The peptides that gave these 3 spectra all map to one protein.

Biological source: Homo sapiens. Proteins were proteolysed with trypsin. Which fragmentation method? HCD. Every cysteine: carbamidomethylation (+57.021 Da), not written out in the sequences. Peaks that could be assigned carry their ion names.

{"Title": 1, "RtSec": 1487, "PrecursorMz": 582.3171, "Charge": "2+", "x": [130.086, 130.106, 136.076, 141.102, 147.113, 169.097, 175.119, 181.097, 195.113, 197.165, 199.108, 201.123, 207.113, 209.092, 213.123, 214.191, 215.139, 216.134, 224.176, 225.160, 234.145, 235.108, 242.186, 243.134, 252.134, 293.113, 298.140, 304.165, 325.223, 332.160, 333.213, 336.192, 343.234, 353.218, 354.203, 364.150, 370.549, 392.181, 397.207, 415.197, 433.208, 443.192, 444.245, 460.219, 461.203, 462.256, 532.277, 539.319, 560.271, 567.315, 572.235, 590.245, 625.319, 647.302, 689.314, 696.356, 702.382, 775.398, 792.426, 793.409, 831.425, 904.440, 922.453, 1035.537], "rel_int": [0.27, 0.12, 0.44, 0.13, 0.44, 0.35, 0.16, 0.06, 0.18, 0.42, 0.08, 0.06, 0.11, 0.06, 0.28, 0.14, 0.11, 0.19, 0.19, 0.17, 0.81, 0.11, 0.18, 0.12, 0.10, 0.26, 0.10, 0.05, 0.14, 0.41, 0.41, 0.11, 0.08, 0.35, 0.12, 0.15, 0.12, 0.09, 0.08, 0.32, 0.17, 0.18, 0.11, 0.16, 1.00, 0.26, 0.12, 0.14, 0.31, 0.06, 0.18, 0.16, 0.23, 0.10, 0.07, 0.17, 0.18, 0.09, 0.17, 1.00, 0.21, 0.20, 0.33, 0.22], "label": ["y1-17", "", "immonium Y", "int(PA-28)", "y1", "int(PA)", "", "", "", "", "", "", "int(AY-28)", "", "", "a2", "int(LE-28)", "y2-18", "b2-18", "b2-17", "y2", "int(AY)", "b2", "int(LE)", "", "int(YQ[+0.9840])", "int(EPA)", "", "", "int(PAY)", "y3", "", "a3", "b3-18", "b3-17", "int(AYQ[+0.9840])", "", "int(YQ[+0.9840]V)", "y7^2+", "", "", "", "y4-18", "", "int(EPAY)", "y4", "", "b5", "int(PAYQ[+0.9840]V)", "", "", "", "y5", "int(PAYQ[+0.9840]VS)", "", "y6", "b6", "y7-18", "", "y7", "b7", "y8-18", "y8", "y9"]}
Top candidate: KLEPAYQ[+0.9840]VSK
ID confidence: 99%
Lower-ranked matches: none

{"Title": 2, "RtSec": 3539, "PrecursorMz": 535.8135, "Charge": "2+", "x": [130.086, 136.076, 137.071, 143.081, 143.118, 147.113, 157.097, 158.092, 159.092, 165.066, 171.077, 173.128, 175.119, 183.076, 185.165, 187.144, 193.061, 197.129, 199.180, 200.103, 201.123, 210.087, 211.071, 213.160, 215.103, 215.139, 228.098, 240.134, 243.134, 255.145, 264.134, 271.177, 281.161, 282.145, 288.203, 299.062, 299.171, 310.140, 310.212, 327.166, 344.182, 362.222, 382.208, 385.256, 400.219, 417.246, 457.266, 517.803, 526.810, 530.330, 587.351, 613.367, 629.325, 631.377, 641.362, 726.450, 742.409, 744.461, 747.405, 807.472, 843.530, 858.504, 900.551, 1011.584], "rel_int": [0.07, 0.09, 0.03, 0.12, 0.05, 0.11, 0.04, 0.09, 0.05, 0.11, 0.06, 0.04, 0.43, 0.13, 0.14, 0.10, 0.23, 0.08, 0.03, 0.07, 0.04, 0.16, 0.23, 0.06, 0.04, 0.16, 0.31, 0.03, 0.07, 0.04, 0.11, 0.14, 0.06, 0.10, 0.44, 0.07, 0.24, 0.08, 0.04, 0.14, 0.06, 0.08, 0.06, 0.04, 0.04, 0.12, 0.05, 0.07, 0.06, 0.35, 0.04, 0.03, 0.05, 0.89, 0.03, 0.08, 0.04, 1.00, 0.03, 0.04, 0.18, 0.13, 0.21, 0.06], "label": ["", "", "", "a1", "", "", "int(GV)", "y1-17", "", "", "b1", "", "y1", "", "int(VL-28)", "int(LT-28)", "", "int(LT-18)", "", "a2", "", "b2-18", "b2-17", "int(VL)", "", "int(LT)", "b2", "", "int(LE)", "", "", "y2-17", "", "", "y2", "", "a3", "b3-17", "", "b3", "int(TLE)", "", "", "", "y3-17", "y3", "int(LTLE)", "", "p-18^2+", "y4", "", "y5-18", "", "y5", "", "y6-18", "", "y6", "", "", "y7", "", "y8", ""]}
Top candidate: [+42.0106]-QGVLTLEIR
ID confidence: 99%
Lower-ranked matches: none

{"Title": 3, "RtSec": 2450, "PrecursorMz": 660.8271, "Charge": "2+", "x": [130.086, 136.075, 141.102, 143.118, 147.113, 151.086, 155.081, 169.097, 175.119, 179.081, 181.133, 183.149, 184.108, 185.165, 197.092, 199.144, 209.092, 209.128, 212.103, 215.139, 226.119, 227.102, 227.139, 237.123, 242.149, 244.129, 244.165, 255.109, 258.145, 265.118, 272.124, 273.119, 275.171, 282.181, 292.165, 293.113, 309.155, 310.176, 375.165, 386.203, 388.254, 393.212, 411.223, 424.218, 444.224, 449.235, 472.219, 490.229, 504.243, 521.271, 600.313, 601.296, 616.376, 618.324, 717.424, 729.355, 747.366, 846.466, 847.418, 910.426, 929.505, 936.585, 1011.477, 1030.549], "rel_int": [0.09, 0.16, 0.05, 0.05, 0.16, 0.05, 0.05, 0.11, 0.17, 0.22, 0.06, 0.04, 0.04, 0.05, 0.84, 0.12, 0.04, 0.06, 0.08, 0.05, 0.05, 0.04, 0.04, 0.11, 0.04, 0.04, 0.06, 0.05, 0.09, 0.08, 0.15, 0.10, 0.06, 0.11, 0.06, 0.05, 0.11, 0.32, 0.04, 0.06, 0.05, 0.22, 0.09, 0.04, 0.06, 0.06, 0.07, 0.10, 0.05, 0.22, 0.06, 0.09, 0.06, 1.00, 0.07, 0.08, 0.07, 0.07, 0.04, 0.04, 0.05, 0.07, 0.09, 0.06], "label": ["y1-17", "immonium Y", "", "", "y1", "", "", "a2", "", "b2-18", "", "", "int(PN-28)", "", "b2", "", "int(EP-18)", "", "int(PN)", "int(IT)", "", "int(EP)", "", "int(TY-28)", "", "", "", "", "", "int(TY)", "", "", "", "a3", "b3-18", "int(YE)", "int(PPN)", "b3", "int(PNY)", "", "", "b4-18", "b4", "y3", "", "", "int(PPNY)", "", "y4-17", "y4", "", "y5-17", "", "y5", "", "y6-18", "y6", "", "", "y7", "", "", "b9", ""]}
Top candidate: [+42.0106]-PGITYEPPNYK
ID confidence: 99%
Lower-ranked matches: none

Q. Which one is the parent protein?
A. Myosin-binding protein C, cardiac-type (MYBPC3, Q14896).

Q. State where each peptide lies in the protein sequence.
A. KLEPAYQVSK (368-377), PGITYEPPNYK (1163-1173), QGVLTLEIR (1233-1241).

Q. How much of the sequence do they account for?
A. Of the 1274 residues in the protein, the peptides cover 30, or 2%.